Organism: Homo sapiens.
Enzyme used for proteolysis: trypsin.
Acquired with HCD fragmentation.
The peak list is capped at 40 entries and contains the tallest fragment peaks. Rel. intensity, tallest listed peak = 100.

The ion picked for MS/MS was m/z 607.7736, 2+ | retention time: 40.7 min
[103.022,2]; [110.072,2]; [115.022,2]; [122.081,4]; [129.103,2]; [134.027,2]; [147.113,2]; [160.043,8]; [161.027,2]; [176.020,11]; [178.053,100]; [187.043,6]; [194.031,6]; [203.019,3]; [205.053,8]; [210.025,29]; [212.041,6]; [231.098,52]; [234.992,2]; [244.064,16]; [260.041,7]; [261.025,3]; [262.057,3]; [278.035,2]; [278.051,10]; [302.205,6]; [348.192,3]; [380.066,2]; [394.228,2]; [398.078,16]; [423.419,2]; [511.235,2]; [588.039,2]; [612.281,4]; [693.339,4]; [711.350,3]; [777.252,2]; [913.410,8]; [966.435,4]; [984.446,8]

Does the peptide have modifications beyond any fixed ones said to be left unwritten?
No modifications to list.

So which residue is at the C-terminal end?
D, that is, aspartate.

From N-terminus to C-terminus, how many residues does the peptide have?
Length: 11 residues.

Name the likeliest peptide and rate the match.
1. MEIHTVSDAPD, secure

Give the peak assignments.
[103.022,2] unknown; [110.072,2] immonium H; [115.022,2] unknown; [122.081,4] unknown; [129.103,2] unknown; [134.027,2] unknown; [147.113,2] unknown; [160.043,8] unknown; [161.027,2] unknown; [176.020,11] unknown; [178.053,100] unknown; [187.043,6] unknown; [194.031,6] unknown; [203.019,3] unknown; [205.053,8] unknown; [210.025,29] unknown; [212.041,6] unknown; [231.098,52] y2; [234.992,2] unknown; [244.064,16] unknown; [260.041,7] unknown; [261.025,3] unknown; [262.057,3] unknown; [278.035,2] unknown; [278.051,10] unknown; [302.205,6] unknown; [348.192,3] unknown; [380.066,2] unknown; [394.228,2] unknown; [398.078,16] unknown; [423.419,2] unknown; [511.235,2] b4; [588.039,2] unknown; [612.281,4] b5; [693.339,4] b6-H2O; [711.350,3] b6; [777.252,2] unknown; [913.410,8] b8; [966.435,4] b9-H2O; [984.446,8] b9

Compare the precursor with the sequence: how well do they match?
m/z (calc) = 607.7715; error = +3.4 ppm.

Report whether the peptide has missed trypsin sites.
None.

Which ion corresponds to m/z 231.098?
m/z: 231.098 | Ion: y2 | Description: the last 2 residues (PD), charge 1+

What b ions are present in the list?
b4, b5, b6, b8 and b9.